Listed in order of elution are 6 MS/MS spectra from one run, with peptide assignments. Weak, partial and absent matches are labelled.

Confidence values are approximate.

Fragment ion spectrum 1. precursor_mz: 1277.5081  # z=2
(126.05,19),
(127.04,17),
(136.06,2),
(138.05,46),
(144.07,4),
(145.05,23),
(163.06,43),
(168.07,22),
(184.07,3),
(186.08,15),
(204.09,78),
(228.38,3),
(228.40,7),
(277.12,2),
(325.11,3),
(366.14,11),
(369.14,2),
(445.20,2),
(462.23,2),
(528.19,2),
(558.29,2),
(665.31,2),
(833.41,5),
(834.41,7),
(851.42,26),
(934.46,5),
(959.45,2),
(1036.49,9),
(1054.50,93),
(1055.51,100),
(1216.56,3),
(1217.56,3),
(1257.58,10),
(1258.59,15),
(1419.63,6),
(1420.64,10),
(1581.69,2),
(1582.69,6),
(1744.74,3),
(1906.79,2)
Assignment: EFLGN[+1702.5813]GSK
Confidence in the match: probable
Modifications: an N-glycan of composition HexNAc2Hex8 on N5 | Chemical formula: C101H164N12O63 | Bonds covered: 2 of 7
Fragment assignments: 138.05 (oxonium HexNAc fragment), 144.07 (oxonium HexNAc fragment), 168.07 (oxonium HexNAc-2H2O), 186.08 (oxonium HexNAc-H2O), 204.09 (oxonium HexNAc), 277.12 (b2), 366.14 (oxonium HexHexNAc), 445.20 (y5-17), 462.23 (y5), 528.19 (oxonium Hex2HexNAc), 558.29 (y6-17), 851.42 (Y0), 1054.50 (Y1), 1055.51 (Y1 M+1), 1257.58 (Y2), 1258.59 (Y2 M+1), 1419.63 (Y3), 1581.69 (Y4)

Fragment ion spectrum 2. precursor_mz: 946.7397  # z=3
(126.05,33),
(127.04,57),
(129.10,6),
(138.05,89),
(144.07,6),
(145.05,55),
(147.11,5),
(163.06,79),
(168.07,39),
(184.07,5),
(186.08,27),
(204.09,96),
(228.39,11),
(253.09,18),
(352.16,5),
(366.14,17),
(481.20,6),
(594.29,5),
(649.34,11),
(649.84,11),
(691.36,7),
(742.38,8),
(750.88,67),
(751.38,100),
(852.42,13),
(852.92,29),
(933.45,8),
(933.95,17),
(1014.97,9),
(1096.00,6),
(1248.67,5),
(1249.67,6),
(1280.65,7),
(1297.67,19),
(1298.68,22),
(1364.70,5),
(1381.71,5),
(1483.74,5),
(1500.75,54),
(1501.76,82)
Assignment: HDVELTN[+1540.5285]QTLK
Confidence in the match: probable
Modifications: an N-glycan of composition HexNAc2Hex7 on N7 | Chemical formula: C113H188N18O65 | Bonds covered: 5 of 10
Fragment assignments: 129.10 (y1-18), 138.05 (oxonium HexNAc fragment), 144.07 (oxonium HexNAc fragment), 147.11 (y1), 168.07 (oxonium HexNAc-2H2O), 186.08 (oxonium HexNAc-H2O), 204.09 (oxonium HexNAc), 253.09 (b2), 352.16 (b3), 366.14 (oxonium HexHexNAc), 481.20 (b4), 594.29 (b5), 649.34 (Y0(2+)), 649.84 (Y0(2+) M+1), 750.88 (Y1(2+)), 751.38 (Y1(2+) M+1), 852.42 (Y2(2+)), 933.45 (Y3(2+)), 933.95 (Y3(2+) M+1), 1297.67 (Y0), 1298.68 (Y0 M+1), 1500.75 (Y1), 1501.76 (Y1 M+1)

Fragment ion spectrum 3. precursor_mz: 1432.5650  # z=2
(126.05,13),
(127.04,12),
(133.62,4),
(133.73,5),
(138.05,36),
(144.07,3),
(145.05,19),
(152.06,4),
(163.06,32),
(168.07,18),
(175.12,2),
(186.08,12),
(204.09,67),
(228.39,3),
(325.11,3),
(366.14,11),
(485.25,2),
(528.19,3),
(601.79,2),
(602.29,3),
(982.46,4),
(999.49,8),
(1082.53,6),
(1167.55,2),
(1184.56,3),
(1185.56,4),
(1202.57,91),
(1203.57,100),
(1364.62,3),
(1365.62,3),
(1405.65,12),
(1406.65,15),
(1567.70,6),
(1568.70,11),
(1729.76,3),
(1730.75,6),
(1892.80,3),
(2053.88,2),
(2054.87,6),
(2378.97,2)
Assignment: LN[+1864.6342]GTEYFR
Confidence in the match: probable
Modifications: an N-glycan of composition HexNAc2Hex9 on N2 | Chemical formula: C115H182N14O69 | Bonds covered: 2 of 7
Fragment assignments: 138.05 (oxonium HexNAc fragment), 144.07 (oxonium HexNAc fragment), 168.07 (oxonium HexNAc-2H2O), 175.12 (y1), 186.08 (oxonium HexNAc-H2O), 204.09 (oxonium HexNAc), 366.14 (oxonium HexHexNAc), 485.25 (y3), 528.19 (oxonium Hex2HexNAc), 601.79 (Y1(2+)), 602.29 (Y1(2+) M+1), 999.49 (Y0), 1202.57 (Y1), 1203.57 (Y1 M+1), 1405.65 (Y2), 1406.65 (Y2 M+1), 1567.70 (Y3), 1568.70 (Y3 M+1), 1729.76 (Y4)

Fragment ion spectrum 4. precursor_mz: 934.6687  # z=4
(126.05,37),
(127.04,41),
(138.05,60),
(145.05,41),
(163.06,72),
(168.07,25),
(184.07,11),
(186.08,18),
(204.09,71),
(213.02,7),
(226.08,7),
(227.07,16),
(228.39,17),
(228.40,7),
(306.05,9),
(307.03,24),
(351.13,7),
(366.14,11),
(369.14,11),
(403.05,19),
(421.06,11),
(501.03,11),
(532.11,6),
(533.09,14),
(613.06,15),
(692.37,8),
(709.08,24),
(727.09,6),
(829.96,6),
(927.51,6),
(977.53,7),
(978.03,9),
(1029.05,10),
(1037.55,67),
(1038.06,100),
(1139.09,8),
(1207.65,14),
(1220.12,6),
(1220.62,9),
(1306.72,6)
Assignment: unknown

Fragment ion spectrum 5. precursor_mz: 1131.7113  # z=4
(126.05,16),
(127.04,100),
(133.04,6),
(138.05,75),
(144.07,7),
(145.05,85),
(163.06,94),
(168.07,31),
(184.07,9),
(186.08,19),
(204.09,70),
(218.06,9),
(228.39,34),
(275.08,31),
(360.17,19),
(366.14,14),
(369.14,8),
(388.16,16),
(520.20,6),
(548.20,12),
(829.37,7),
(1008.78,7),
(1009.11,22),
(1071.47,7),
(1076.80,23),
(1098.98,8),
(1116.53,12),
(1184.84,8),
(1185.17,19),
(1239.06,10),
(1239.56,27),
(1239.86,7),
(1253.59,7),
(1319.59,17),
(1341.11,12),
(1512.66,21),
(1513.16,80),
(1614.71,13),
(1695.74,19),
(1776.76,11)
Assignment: unknown

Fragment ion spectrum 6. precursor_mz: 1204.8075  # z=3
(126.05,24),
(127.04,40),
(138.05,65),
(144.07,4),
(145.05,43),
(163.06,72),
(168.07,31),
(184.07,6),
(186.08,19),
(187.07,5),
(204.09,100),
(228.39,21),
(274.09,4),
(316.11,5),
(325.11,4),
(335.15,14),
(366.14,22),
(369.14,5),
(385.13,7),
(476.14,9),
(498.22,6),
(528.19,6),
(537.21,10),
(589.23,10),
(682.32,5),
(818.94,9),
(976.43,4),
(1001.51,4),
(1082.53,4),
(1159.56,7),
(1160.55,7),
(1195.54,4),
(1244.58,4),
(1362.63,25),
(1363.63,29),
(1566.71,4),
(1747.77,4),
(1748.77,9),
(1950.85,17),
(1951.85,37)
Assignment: DAEC[+57.0215]LPAGALN[+1864.6342]VSDC[+57.0215]R
Confidence in the match: probable
Modifications: carbamidomethylation on C4, an N-glycan of composition HexNAc2Hex9 on N11 and carbamidomethylation on C15 | Chemical formula: C139H230N24O82S2 | Bonds covered: 6 of 15
Fragment assignments: 138.05 (oxonium HexNAc fragment), 144.07 (oxonium HexNAc fragment), 168.07 (oxonium HexNAc-2H2O), 186.08 (oxonium HexNAc-H2O), 187.07 (b2), 204.09 (oxonium HexNAc), 316.11 (b3), 335.15 (y2), 366.14 (oxonium HexHexNAc), 476.14 (b4), 528.19 (oxonium Hex2HexNAc), 537.21 (y4), 589.23 (b5), 1159.56 (y11), 1160.55 (y11 M+1), 1747.77 (Y0), 1748.77 (Y0 M+1), 1950.85 (Y1), 1951.85 (Y1 M+1)

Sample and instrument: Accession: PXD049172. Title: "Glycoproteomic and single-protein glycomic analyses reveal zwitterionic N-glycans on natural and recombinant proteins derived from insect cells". The study covers Spodoptera frugiperda and Trichoplusia ni. Protein digestion was performed with trypsin. These spectra were measured on Orbitrap Exploris 480.